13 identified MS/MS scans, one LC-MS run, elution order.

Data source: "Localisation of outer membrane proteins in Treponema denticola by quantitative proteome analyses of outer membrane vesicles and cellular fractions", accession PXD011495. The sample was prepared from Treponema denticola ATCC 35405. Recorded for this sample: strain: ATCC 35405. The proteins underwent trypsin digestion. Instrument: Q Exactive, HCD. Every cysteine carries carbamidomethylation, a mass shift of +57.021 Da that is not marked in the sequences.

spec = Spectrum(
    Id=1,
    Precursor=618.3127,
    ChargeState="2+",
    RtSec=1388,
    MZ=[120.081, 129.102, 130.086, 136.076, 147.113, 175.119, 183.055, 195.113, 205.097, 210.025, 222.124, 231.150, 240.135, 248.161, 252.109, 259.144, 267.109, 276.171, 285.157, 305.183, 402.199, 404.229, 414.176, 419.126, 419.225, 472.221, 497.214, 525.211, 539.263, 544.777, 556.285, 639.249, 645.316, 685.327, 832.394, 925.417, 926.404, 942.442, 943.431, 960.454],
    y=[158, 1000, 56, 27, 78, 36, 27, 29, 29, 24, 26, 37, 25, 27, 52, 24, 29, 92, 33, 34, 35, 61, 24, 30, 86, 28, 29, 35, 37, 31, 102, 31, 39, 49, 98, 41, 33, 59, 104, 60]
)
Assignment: FKQFEHNGTK, near certain, 99%
Fragment annotation: immonium F at 120.081; y1-H2O at 129.102; y1-NH3 at 130.086; y1 at 147.113; y2 at 248.161; internal-HN at 252.109; b2-NH3 at 259.144; internal-EH at 267.109; b2 at 276.171; y3 at 305.183; y4-NH3 at 402.199; b3 at 404.229; internal-FEH at 414.176; y4 at 419.225; y8-NH3 2+ at 472.221; y5-NH3 at 539.263; y9 2+ at 544.777; y5 at 556.285; y6 at 685.327; y7 at 832.394; y8-H2O at 942.442; y8-NH3 at 943.431; y8 at 960.454

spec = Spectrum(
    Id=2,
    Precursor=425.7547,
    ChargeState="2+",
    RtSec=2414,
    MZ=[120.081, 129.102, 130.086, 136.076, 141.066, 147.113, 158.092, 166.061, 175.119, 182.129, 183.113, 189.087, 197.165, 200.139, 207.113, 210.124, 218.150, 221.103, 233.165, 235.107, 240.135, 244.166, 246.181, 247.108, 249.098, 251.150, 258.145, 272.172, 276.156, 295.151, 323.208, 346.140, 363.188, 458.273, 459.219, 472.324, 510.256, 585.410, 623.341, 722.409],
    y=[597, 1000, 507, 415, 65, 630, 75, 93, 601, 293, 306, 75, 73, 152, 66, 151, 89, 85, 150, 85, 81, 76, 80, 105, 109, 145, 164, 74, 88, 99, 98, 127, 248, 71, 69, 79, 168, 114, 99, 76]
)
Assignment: KVLFSEK, very likely, 90%; KLDFTVK, long shot, 5%
More than one peptide fits the precursor and some of the fragments.
Fragment annotation for the first candidate: immonium F at 120.081; y1-H2O at 129.102; y1-NH3 at 130.086; y1 at 147.113; y2-H2O at 258.145; y2 at 276.156; y3 at 363.188; y4 at 510.256; y5 at 623.341; y6 at 722.409

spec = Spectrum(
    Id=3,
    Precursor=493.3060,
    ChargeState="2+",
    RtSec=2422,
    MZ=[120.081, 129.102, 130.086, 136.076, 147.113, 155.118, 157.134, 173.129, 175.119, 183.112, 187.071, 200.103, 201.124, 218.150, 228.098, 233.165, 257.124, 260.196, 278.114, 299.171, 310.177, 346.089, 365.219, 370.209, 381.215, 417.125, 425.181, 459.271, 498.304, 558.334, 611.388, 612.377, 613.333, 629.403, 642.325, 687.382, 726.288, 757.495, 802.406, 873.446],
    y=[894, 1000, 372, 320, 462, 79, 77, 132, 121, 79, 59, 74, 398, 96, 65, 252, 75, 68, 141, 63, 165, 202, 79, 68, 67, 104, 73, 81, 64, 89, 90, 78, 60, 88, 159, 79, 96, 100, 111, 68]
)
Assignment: DLKQQLIK, near certain, 99%
Fragment annotation: y1-H2O at 129.102; y1-NH3 at 130.086; y1 at 147.113; a2 at 201.124; y2 at 260.196; internal-QQL at 370.209; internal-LKQQ at 498.304; y5-NH3 at 612.377; b5 at 613.333; y5 at 629.403; y6 at 757.495

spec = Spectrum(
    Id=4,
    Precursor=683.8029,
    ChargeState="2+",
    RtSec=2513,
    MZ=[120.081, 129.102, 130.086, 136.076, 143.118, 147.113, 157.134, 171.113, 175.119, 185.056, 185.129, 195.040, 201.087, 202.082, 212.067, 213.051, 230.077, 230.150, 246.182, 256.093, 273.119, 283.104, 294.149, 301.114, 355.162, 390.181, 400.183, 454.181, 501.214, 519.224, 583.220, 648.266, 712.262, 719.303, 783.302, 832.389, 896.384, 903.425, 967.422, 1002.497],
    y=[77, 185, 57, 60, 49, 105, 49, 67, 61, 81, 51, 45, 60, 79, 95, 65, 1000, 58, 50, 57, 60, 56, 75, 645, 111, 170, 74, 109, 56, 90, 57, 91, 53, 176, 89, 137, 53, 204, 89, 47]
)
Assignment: DNAVALAEECM[Oxidation]K, near certain, 99%
Fragment annotation: y1-H2O at 129.102; y1-NH3 at 130.086; internal-AV-CO at 143.118; y1 at 147.113; internal-AL-CO at 157.134; internal-AV at 171.113; internal-AL at 185.129; internal-AE at 201.087; a2 at 202.082; b2-H2O at 212.067; b2-NH3 at 213.051; b2 at 230.077; y2-CH4SO at 230.150; a3 at 273.119; b3-H2O at 283.104; y2 at 294.149; b3 at 301.114; y3-CH4SO at 390.181; b4 at 400.183; y3 at 454.181; y4-CH4SO at 519.224; y4 at 583.220; y5-CH4SO at 648.266; y5 at 712.262; y6-CH4SO at 719.303; y6 at 783.302; y7-CH4SO at 832.389; y7 at 896.384; y8-CH4SO at 903.425; y8 at 967.422; y9-CH4SO at 1002.497

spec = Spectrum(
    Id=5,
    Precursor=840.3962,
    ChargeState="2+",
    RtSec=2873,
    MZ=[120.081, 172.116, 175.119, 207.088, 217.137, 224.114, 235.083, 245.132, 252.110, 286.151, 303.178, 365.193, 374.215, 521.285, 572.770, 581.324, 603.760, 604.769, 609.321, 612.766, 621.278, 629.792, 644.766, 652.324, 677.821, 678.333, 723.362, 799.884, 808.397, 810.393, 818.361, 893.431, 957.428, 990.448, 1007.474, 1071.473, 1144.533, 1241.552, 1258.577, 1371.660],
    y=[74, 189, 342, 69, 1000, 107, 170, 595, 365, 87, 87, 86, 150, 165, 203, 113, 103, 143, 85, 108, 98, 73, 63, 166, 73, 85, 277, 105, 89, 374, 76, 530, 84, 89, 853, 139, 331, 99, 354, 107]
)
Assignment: MIINHNM[Oxidation]SAMFAQR, near certain, 99%
Fragment annotation: immonium F at 120.081; y1 at 175.119; a2 at 217.137; internal-NH-CO at 224.114; b2 at 245.132; internal-NH at 252.110; y2-NH3 at 286.151; y2 at 303.178; internal-INH at 365.193; y3 at 374.215; y4 at 521.285; y10-CH4SO 2+ at 572.770; a5 at 581.324; y10 2+ at 604.769; b5 at 609.321; y5 at 652.324; b6 at 723.362; precursor-CH4SO 2+ at 808.397; y7 at 810.393; y8-CH4SO at 893.431; b8 at 957.428; y9-CH4SO at 1007.474; y9 at 1071.473; y10-CH4SO at 1144.533; y11-CH4SO at 1258.577; y12-CH4SO at 1371.660

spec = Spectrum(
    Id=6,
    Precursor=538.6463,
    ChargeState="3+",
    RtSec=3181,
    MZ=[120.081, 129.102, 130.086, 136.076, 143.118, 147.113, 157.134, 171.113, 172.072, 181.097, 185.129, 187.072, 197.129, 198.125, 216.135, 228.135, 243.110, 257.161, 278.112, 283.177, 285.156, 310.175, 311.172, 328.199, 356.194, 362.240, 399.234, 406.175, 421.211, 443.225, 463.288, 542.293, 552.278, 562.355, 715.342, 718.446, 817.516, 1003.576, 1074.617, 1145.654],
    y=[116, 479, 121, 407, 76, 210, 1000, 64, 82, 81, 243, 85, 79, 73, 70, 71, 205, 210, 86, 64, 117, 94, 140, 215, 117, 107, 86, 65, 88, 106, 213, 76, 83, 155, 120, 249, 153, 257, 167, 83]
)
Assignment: ALGGGLAAGEVGVVTSKK, near certain, 99%
Fragment annotation: y1-H2O at 129.102; y1-NH3 at 130.086; internal-LG-CO at 143.118; y1 at 147.113; a2 at 157.134; internal-LG at 171.113; internal-GGG at 172.072; b2 at 185.129; internal-GE at 187.072; internal-SK-H2O at 198.125; internal-SK at 216.135; internal-LGG at 228.135; internal-LGGG at 285.156; a5 at 328.199; b5 at 356.194; y3 at 362.240; y4 at 463.288; y5 at 562.355; y7 at 718.446; y8 at 817.516; y10 at 1003.576; y11 at 1074.617; y12 at 1145.654

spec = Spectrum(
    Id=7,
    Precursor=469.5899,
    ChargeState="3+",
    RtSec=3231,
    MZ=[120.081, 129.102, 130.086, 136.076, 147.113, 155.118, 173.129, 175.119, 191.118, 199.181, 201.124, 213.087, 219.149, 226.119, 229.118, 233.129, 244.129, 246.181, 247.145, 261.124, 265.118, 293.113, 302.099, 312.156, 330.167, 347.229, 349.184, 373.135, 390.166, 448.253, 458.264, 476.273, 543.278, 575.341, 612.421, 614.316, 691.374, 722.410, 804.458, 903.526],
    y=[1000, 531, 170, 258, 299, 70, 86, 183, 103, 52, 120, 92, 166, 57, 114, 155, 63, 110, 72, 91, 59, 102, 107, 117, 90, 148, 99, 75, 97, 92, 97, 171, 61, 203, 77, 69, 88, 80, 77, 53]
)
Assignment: LKDDAAAFVETVK, near certain, 99%
Fragment annotation: immonium F at 120.081; y1-H2O at 129.102; y1-NH3 at 130.086; y1 at 147.113; internal-TV-CO at 173.129; internal-TV at 201.124; internal-FV-CO at 219.149; internal-VE at 229.118; internal-KD at 244.129; y2 at 246.181; internal-FV at 247.145; internal-DDA at 302.099; internal-VET-H2O at 312.156; internal-VET at 330.167; y3 at 347.229; internal-DDAA at 373.135; y4-H2O at 458.264; y4 at 476.273; b5 at 543.278; y5 at 575.341; b6 at 614.316; y6 at 722.410

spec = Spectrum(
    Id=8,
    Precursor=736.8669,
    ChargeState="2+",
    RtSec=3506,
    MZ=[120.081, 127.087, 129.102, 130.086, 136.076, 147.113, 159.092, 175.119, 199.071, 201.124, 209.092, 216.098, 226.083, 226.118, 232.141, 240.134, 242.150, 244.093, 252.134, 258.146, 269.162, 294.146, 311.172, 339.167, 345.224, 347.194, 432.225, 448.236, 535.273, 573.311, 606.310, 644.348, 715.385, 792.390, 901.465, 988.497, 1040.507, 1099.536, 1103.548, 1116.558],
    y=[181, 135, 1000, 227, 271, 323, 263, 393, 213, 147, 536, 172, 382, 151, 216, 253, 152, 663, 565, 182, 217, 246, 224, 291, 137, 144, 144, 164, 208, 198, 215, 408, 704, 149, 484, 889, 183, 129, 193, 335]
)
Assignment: ENLQSWAANNGLR, near certain, 99%
Fragment annotation: immonium W at 159.092; y1 at 175.119; a2 at 216.098; b2-H2O at 226.083; internal-LQ at 242.150; b2 at 244.093; b3-H2O at 339.167; y3 at 345.224; y5 at 573.311; y6 at 644.348; y7 at 715.385; y8 at 901.465; y9 at 988.497; y10-NH3 at 1099.536; y10 at 1116.558

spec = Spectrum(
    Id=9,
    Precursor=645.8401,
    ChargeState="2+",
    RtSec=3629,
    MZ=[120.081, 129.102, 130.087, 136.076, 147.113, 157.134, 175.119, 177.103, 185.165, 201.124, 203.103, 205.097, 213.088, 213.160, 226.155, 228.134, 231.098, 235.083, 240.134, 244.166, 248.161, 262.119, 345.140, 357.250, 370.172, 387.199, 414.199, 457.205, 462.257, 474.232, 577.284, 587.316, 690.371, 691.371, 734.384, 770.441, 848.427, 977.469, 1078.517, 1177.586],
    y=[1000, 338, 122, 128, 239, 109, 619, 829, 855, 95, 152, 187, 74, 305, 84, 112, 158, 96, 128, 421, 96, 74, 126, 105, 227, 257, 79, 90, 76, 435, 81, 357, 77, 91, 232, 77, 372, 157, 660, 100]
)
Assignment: IVTENFLSPDR, near certain, 99%
Fragment annotation: immonium F at 120.081; y1 at 175.119; a2 at 185.165; internal-VT at 201.124; internal-TE-CO at 203.103; internal-PD at 213.088; b2 at 213.160; internal-TE at 231.098; internal-NF at 262.119; internal-TEN at 345.140; y3-NH3 at 370.172; y3 at 387.199; y4-NH3 at 457.205; y4 at 474.232; y5 at 587.316; y6 at 734.384; y7 at 848.427; y8 at 977.469; y9 at 1078.517; y10 at 1177.586

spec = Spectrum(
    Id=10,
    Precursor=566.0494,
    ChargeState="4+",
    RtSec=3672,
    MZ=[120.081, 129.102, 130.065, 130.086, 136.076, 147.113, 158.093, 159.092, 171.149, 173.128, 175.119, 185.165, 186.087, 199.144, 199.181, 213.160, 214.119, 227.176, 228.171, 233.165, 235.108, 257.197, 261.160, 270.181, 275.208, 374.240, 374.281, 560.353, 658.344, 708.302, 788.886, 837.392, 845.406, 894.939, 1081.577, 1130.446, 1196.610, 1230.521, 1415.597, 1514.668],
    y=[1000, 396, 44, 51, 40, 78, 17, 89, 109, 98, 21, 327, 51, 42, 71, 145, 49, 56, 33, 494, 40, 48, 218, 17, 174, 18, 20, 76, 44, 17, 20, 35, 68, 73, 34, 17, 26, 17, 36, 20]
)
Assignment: FLLVVNAGNHDKDYDWVKK, near certain, 99%
Fragment annotation: immonium F at 120.081; y1-H2O at 129.102; y1-NH3 at 130.086; immonium Y at 136.076; y1 at 147.113; internal-NA-CO at 158.093; immonium W at 159.092; internal-VV-CO at 171.149; internal-LV-CO at 185.165; internal-NA at 186.087; internal-VV at 199.144; internal-LL-CO at 199.181; internal-LV at 213.160; internal-VN at 214.119; internal-LL at 227.176; internal-VK at 228.171; a2 at 233.165; y2-H2O at 257.197; b2 at 261.160; y2 at 275.208; b3 at 374.240; y3 at 374.281; y4 at 560.353; y5-NH3 at 658.344; y14 2+ at 845.406; y15 2+ at 894.939; y8 at 1081.577; y9 at 1196.610

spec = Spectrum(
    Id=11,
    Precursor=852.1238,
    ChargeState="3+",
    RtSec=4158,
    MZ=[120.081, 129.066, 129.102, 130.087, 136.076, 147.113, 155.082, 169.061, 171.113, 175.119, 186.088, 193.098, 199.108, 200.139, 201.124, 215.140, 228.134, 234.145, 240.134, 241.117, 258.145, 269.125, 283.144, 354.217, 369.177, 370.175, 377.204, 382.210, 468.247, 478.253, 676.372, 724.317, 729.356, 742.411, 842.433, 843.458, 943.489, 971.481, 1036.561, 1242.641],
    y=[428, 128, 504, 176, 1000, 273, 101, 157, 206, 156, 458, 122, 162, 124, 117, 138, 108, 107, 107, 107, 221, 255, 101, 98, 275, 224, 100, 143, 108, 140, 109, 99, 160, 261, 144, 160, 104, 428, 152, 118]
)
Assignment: TPGNIVAIRPLKDGVIADMDTTEK, very likely, 90%
Fragment annotation: y1-H2O at 129.102; y1-NH3 at 130.087; y1 at 147.113; a2 at 171.113; b2 at 199.108; a3 at 228.134; y2-H2O at 258.145; internal-PGN at 269.125; b4 at 370.175; y3 at 377.204; internal-PGNI at 382.210; y4 at 478.253; y6 at 724.317; y19 2+ at 1036.561

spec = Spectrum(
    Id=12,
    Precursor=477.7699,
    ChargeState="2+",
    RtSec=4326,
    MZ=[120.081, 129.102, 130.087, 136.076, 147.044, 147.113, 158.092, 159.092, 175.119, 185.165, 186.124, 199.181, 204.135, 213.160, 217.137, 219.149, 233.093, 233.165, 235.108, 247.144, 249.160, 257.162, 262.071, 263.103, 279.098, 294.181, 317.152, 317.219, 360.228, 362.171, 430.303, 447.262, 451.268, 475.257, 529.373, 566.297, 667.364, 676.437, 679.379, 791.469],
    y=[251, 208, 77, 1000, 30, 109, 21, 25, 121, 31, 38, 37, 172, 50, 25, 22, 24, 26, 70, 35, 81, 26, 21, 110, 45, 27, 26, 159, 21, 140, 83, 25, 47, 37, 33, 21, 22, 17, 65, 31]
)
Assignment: YDFVLLGK, near certain, 99%
Fragment annotation: immonium F at 120.081; y1-H2O at 129.102; y1-NH3 at 130.087; immonium Y at 136.076; y1 at 147.113; internal-VL-CO at 185.165; y2-H2O at 186.124; y2 at 204.135; internal-VL at 213.160; internal-FV-CO at 219.149; internal-DF-CO at 235.108; internal-FV at 247.144; internal-DF at 263.103; b2 at 279.098; y3 at 317.219; internal-FVL at 360.228; internal-DFV at 362.171; y4 at 430.303; internal-DFVL at 475.257; y5 at 529.373; y6 at 676.437; y7 at 791.469

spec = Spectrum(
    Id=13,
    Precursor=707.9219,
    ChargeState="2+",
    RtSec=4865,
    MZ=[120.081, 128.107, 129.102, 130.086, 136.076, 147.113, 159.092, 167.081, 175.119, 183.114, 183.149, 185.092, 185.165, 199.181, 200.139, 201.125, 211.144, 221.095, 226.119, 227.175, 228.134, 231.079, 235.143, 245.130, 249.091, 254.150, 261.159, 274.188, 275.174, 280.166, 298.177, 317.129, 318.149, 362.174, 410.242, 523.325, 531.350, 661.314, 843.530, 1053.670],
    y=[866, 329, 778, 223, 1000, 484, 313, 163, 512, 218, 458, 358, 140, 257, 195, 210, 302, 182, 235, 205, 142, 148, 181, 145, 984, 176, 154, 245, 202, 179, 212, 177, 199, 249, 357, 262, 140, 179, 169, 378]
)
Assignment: M[Oxidation]TLPIAQILASLK, very likely, 90%
Fragment annotation: y1-H2O at 129.102; y1-NH3 at 130.086; y1 at 147.113; b2-CH4SO at 185.092; a2 at 221.095; b2-H2O at 231.079; b2 at 249.091; b3-CH4SO at 298.177; b3 at 362.174; internal-PIAQ at 410.242; internal-PIAQI at 523.325; y5 at 531.350; y8 at 843.530; y10 at 1053.670